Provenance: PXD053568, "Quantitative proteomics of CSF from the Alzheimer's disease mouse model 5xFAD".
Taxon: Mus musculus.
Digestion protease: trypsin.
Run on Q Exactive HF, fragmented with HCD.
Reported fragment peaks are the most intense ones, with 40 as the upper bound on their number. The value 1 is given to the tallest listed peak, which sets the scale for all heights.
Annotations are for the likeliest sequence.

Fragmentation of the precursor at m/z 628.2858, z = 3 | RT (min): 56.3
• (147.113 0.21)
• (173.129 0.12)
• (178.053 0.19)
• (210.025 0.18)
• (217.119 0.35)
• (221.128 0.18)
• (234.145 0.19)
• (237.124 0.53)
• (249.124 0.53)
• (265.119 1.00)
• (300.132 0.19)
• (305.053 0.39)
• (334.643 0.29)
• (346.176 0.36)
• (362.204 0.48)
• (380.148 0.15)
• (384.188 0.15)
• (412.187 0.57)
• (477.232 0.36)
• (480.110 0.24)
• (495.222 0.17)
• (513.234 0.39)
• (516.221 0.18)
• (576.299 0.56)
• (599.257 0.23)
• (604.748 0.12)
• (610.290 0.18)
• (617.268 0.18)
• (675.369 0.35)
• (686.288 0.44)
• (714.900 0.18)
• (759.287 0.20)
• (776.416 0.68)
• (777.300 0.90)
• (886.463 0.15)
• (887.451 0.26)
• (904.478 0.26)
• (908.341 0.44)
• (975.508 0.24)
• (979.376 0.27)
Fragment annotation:
147.11 → y1 +K
234.15 → y2 +S
362.20 → y4 +GA
477.23 → y5 +D
576.30 → y6 +V
675.37 → y7 +V
776.42 → y8 +T
904.48 → y9 +Q
975.51 → y10 +A
516.22 → b5
617.27 → b6 +T
777.30 → b7 +C(+57.02)
908.34 → b8 +M
979.38 → b9 +A
604.75 → b11²⁺ +QT
217.12 → y2-NH3
886.46 → y9-H2O
887.45 → y9-NH3
599.26 → b6-H2O
300.13 → b6-H2O²⁺
759.29 → b7-H2O
380.15 → b7-H2O²⁺
237.12 → int TY-CO
265.12 → int TY
Top hit: HGGTYTC(+57.02)MAQTVVDGASK, 0.99
PTMs: carbamidomethylation on C7; Precursor mass error: +0.3 ppm; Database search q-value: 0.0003; Source protein: Contactin-2 (Cntn2, Q61330); Location: 583-600; Measured neutral mass: 1881.836 Da; Order not shown by the fragments: H1-Y5, G15-A16